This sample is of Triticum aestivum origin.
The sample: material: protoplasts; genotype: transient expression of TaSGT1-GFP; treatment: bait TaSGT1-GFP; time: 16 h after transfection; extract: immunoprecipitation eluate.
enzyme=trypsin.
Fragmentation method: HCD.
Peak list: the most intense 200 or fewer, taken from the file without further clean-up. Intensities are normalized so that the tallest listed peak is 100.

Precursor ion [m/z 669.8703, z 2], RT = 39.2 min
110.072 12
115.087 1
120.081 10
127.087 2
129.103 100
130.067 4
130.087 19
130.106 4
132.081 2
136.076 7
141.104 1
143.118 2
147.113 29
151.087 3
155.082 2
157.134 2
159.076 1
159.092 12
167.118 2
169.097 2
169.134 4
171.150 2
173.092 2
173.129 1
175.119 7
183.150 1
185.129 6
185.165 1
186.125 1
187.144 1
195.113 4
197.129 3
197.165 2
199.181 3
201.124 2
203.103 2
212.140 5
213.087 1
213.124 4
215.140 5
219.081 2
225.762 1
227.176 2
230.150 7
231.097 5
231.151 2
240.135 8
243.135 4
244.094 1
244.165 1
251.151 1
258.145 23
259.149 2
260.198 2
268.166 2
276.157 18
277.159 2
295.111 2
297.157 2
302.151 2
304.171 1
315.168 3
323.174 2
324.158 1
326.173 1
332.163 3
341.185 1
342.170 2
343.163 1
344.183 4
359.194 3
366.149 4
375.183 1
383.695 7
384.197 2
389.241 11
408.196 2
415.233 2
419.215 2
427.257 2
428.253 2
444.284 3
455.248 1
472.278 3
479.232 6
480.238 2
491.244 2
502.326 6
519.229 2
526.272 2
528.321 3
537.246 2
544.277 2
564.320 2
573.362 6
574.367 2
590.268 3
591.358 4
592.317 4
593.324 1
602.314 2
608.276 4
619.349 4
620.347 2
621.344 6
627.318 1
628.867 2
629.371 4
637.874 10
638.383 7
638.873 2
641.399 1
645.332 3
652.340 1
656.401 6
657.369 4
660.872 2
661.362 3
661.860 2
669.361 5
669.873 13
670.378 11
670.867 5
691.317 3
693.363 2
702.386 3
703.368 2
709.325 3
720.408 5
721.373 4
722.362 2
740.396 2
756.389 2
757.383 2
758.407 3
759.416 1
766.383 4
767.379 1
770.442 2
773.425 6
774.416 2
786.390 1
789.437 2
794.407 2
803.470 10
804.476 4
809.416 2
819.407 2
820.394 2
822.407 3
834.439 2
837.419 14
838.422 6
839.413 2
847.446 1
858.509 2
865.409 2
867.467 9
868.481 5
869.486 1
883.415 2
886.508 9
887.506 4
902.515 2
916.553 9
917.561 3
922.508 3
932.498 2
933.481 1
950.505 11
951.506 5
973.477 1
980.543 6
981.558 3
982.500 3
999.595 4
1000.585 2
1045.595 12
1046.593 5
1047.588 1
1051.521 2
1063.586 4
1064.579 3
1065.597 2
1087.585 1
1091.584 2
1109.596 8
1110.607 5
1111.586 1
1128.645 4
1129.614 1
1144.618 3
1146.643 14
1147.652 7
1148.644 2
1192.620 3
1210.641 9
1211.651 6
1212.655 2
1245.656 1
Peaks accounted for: [(147.113, "y1 +K"), (276.157, "y2 +E"), (389.241, "y3 +I"), (502.326, "y4 +L"), (573.362, "y5 +A"), (867.467, "y7 +FM[Oxidation]"), (980.543, "y8 +L"), (1109.596, "y9 +E"), (1210.641, "y10 +T"), (230.150, "b2 +KT"), (359.194, "b3 +E"), (472.278, "b4 +L"), (619.349, "b5 +F"), (766.383, "b6 +M[Oxidation]"), (383.695, "b6^2"), (837.419, "b7 +A"), (419.215, "b7^2"), (950.505, "b8 +L"), (1063.586, "b9 +I"), (129.103, "y1-18"), (130.087, "y1-17"), (258.145, "y2-18"), (656.401, "y6-64"), (702.386, "y6-18"), (703.368, "y6-17"), (803.470, "y7-64"), (916.553, "y8-64"), (1045.595, "y9-64"), (1091.584, "y9-18"), (1146.643, "y10-64"), (212.140, "b2-18"), (213.124, "b2-17"), (341.185, "b3-18"), (342.170, "b3-17"), (455.248, "b4-17"), (375.183, "b6-17^2"), (773.425, "b7-64"), (819.407, "b7-18"), (820.394, "b7-17"), (886.508, "b8-64"), (932.498, "b8-18"), (933.481, "b8-17"), (999.595, "b9-64"), (444.284, "a4"), (922.508, "a8"), (637.874, "p-64^2"), (660.872, "p-18^2"), (661.362, "p-17^2"), (669.873, "p^2"), (157.134, "internal-AL-28"), (185.129, "internal-AL"), (199.181, "internal-LI-28"), (203.103, "internal-TE-28"), (213.087, "internal-TE-18"), (215.140, "internal-EL-28"), (219.081, "internal-M[Oxidation]A"), (227.176, "internal-LI"), (231.097, "internal-TE"), (243.135, "internal-EL"), (295.111, "internal-FM[Oxidation]"), (326.173, "internal-TEL-18"), (332.163, "internal-M[Oxidation]AL"), (344.183, "internal-TEL"), (366.149, "internal-FM[Oxidation]A"), (408.196, "internal-LFM[Oxidation]"), (427.257, "internal-ALIE"), (479.232, "internal-LFM[Oxidation]A"), (120.081, "immonium F"), (130.106, "y1-18 13C"), (231.151, "b2 13C"), (259.149, "y2-18 13C"), (277.159, "y2 13C"), (384.197, "b6^2 13C"), (480.238, "internal-LFM[Oxidation]A 13C"), (574.367, "y5 13C"), (620.347, "b5 13C"), (661.860, "p-17^2 13C"), (670.378, "p^2 13C"), (804.476, "y7-64 13C"), (838.422, "b7 13C"), (887.506, "b8-64 13C"), (917.561, "y8-64 13C"), (951.506, "b8 13C"), (1046.593, "y9-64 13C"), (1047.588, "y9-64 13C2"), (1110.607, "y9 13C"), (1147.652, "y10-64 13C"), (1211.651, "y10 13C"), (1212.655, "y10 13C2")]
Sequences that fit: {"KTELFM[Oxidation]ALIEK": "99%"}
PTMs: oxidation on M6
Chemical formula: C61H103N13O18S
Monoisotopic mass: 1337.7265 Da
Precursor error: -0.3 ppm
Explained intensity: 67%
Neutral mass: 1337.726 Da